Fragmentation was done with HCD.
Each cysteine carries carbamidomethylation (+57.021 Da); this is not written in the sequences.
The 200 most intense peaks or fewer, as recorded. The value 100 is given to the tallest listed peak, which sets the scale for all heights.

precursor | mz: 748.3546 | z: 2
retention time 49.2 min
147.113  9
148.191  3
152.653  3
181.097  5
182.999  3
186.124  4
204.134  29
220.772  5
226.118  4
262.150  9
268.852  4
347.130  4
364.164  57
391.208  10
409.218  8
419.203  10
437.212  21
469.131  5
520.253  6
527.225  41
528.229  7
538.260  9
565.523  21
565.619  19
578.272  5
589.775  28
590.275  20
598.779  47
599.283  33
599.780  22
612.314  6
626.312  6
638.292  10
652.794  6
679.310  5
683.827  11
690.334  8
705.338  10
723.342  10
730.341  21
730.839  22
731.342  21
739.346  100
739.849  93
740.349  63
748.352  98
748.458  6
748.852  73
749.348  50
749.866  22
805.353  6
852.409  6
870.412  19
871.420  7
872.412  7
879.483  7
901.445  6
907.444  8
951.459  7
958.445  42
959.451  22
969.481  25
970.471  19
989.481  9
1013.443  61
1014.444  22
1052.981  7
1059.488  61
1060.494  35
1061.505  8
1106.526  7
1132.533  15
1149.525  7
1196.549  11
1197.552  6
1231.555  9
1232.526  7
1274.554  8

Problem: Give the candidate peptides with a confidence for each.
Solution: EGIHTGQFVYCGK
Confidence: almost certain, 99%

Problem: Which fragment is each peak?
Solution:
y1	147.113
y2-18	186.124
y2	204.134
y3	364.164
a4	409.218
b4-18	419.203
b4	437.212
b5-18	520.253
y4	527.225
y4 iso1	528.229
b5	538.260
y10-18(2+)	589.775
y10-18(2+) iso1	590.275
y10(2+)	598.779
y10(2+) iso1	599.283
y10(2+) iso2	599.780
y12(2+)	683.827
b7-18	705.338
b7	723.342
precursor-18(2+)	739.346
precursor-18(2+) iso1	739.849
precursor-18(2+) iso2	740.349
precursor(2+)	748.352
precursor(2+) iso1	748.852
precursor(2+) iso2	749.348
b8-18	852.409
b8	870.412
b8 iso1	871.420
b9-18	951.459
y8	958.445
y8 iso1	959.451
b9	969.481
y9	1059.488
y9 iso1	1060.494
y9 iso2	1061.505
b10	1132.533
y10	1196.549
y10 iso1	1197.552
b11-18	1274.554

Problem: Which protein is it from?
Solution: Large ribosomal subunit protein uL2 (RPL8, P62917), residues 80 to 92.

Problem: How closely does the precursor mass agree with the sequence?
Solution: Theory gives m/z 748.3536; the error is then +1.4 ppm.

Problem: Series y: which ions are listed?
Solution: y1, y2, y3, y4, y8, y9, y10 and y12.

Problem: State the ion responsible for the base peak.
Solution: m/z 739.346 represents precursor-18(2+), namely the whole peptide after loss of water.